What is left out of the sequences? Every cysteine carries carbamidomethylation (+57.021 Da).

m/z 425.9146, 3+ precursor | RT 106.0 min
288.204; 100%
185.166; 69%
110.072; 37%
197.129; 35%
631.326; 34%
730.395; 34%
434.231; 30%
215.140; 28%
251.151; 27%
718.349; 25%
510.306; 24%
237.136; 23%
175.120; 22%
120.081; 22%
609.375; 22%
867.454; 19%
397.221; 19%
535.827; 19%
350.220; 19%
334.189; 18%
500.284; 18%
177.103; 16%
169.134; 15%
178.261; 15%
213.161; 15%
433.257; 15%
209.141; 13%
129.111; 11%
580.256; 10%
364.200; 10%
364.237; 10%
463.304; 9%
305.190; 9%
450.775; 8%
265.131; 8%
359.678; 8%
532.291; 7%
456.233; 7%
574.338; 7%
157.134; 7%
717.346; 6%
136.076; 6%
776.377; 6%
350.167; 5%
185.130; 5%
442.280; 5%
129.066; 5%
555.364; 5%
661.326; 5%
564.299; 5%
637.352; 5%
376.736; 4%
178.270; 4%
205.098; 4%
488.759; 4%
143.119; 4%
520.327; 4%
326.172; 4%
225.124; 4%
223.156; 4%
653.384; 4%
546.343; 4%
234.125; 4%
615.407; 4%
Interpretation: VLPVHVMPDLR, 0.99
PTMs: none | Precursor error: +4.0 ppm | Matched intensity: 54% | Cleavages seen: 7 of 10 | Neutral mass: 1274.722 Da | Order not fixed by the main ion series: V1-L2, P3-V4, P8-D9
Marked peaks:
288.204; 100% = y2+
185.166; 69% = a2+
110.072; 37% = immonium H
197.129; 35% = int. PV
631.326; 34% = y5+
730.395; 34% = y6+
434.231; 30% = y7++
215.140; 28% = ?
251.151; 27% = ?
718.349; 25% = ?
510.306; 24% = ?
237.136; 23% = int. VH
175.120; 22% = y1+
120.081; 22% = ?
609.375; 22% = ?
867.454; 19% = y7+
397.221; 19% = ?
535.827; 19% = ?
350.220; 19% = ?
334.189; 18% = int. PVH
500.284; 18% = y4+
177.103; 16% = ?
169.134; 15% = int. PV-CO
178.261; 15% = ?
213.161; 15% = b2+
433.257; 15% = int. PVHV
209.141; 13% = int. VH-CO
129.111; 11% = ?
580.256; 10% = ?
364.200; 10% = ?
364.237; 10% = ?
463.304; 9% = ?
305.190; 9% = ?
450.775; 8% = ?
265.131; 8% = ?
359.678; 8% = ?
532.291; 7% = y9++
456.233; 7% = ?
574.338; 7% = ?
157.134; 7% = ?
717.346; 6% = ?
136.076; 6% = ?
776.377; 6% = ?
350.167; 5% = ?
185.130; 5% = ?
442.280; 5% = ?
129.066; 5% = ?
555.364; 5% = ?
661.326; 5% = ?
564.299; 5% = int. PVHVM
637.352; 5% = ?
376.736; 4% = ?
178.270; 4% = ?
205.098; 4% = ?
488.759; 4% = ?
143.119; 4% = ?
520.327; 4% = ?
326.172; 4% = int. PDL
225.124; 4% = ?
223.156; 4% = ?
653.384; 4% = ?
546.343; 4% = b5+
234.125; 4% = ?
615.407; 4% = ?

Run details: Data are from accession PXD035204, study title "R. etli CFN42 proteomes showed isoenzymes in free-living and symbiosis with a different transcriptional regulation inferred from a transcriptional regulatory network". The specimen is from Rhizobium etli CFN 42. Conditions of this sample: strain: CFN42; material: bacteroids from root nodules; setting: symbiosis with Phaseolus vulgaris; time: 18 days post-inoculation. The peptides come from proteins digested with trypsin. Which instrument and fragmentation? LTQ and HCD.